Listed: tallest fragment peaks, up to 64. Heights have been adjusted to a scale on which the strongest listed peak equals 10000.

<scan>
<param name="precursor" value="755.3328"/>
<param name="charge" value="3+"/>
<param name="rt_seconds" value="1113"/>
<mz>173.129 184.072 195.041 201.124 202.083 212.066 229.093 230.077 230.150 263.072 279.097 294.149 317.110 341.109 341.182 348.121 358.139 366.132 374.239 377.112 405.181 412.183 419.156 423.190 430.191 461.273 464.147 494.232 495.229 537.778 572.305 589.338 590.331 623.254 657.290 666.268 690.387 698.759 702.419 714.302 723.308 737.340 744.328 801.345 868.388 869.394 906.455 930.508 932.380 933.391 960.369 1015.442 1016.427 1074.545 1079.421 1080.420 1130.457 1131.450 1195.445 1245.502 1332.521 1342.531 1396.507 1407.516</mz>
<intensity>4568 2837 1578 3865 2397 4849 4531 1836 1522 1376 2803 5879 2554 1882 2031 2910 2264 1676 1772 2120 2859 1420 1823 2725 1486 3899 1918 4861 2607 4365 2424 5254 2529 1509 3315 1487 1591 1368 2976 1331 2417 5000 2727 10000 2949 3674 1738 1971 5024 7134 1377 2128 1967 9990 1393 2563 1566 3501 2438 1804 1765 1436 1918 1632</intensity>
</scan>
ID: NNEMDEKNDDENNIQSNLK, 0.90
Mods: none; Chemical formula: C88H142N28O40S; Calculated monoisotopic mass: 2262.9659 Da; Matched intensity: 17%; Backbone bonds with an ion: 7 of 18
Fragment annotation: y3 (374.24), y4 (461.27), y5 (589.34), y6 (702.42), y8 (930.51), b2 (229.09), b3 (358.14), y5-NH3 (572.31), b2-NH3 (212.07), b3-NH3 (341.11)
Further peaks fit a co-eluting peptide: LSNDM[Oxidation]MGSYAEM[Oxidation]K (2+), giving b2 (201.12), y2 (294.15), y3 (423.19), y4 (494.23), y6 (744.33), y7 (801.35), y9 (1079.42)

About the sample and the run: Experimental condition: organism: Plasmodium falciparum; strain: NF54; extract: streptavidin pull-down of biotinylated proteins; method: nanoLC-MS/MS Orbitrap Exploris 480 DDA positive mode. The peptides result from digestion with trypsin. Fragmentation | HCD.